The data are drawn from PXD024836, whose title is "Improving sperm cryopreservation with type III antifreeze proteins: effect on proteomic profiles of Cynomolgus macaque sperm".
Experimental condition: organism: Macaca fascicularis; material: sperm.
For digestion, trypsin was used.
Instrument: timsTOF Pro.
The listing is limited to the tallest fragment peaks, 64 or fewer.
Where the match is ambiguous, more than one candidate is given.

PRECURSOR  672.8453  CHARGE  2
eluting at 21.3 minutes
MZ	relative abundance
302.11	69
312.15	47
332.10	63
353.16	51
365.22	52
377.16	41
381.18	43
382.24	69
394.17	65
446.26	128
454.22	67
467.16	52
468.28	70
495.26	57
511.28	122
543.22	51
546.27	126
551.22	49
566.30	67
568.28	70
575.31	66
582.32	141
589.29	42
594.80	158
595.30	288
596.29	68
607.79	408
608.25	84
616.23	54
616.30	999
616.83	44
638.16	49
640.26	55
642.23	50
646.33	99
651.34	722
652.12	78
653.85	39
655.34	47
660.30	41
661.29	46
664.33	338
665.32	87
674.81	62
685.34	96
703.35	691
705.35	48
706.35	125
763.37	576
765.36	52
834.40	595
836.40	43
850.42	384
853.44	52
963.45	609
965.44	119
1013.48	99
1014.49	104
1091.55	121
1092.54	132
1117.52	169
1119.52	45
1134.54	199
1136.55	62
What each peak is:
y4 446.26
y5 +E 575.31
y6 +M 706.35
y7 +G 763.37
y8 +A 834.40
y9 +E 963.45
y10 +K(carb) 1134.54
y11^2 +P 616.30
b3 +LPK(carb) 382.24
b4 +E 511.28
b5 +A 582.32
y10-NH3 1117.52
y11-NH3^2 607.79
b3-NH3 365.22
parent-NH3^2 664.33
Sequence: LPK(carb)EAGMETAVR (0.80) or (carb)-LPKEAGMETAVR (0.10)
The peaks do not settle the modification site.
Precursor neutral mass: 1343.676 Da